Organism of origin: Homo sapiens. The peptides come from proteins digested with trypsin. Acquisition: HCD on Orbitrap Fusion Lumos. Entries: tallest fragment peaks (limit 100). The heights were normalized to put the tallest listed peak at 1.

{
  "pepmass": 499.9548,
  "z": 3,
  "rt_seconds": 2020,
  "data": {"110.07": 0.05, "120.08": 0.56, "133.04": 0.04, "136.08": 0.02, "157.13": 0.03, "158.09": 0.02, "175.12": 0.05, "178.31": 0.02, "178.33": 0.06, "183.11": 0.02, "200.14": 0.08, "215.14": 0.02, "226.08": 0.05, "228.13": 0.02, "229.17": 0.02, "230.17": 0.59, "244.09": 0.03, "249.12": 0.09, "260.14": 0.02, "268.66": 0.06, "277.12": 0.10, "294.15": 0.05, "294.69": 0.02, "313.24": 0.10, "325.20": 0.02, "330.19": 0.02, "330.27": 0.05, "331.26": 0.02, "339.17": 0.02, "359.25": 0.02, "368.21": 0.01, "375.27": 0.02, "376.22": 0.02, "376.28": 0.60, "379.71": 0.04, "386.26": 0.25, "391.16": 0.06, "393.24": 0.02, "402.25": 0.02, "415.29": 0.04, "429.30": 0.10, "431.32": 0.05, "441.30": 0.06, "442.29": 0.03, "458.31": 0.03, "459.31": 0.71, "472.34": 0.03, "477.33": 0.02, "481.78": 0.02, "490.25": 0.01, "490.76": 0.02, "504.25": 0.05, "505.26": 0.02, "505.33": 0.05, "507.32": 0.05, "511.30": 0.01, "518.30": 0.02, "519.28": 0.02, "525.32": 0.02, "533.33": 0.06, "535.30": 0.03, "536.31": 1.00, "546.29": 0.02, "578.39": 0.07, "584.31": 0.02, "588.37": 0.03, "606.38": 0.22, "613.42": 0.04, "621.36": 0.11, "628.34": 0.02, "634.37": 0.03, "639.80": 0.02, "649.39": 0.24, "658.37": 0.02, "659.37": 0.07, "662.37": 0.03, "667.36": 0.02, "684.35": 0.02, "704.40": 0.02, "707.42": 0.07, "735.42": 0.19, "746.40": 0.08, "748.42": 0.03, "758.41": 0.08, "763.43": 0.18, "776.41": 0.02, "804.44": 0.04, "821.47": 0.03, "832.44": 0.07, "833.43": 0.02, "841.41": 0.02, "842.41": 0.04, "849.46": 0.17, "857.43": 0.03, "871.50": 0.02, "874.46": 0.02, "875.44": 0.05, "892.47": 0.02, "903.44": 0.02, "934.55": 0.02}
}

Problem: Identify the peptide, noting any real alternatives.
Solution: TK(+229.16)FENLC(+57.02)K(+229.16) 99%

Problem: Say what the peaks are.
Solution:
376.28	y1
536.31	y2
268.66	y2++
649.39	y3
325.20	y3++
763.43	y4
892.47	y5
459.31	b2
606.38	b3
735.42	b4
368.21	b4++
849.46	b5
481.78	b6++
359.25	y1-NH3
518.30	y2-H2O
519.28	y2-NH3
260.14	y2-NH3++
746.40	y4-NH3
874.46	y5-H2O
875.44	y5-NH3
441.30	b2-H2O
442.29	b2-NH3
588.37	b3-H2O
294.69	b3-H2O++
832.44	b5-NH3
431.32	a2
578.39	a3
707.42	a4
821.47	a5
200.14	NL-CO internal
226.08	EN-H2O internal
228.13	NL internal
244.09	EN internal
249.12	FE-CO internal
277.12	FE internal
391.16	FEN internal
504.25	FENL internal
505.33	K(+229.16)F internal
634.37	K(+229.16)FE internal
748.42	K(+229.16)FEN internal
120.08	imm(F)
133.04	imm(C(cam))
230.17	intact tag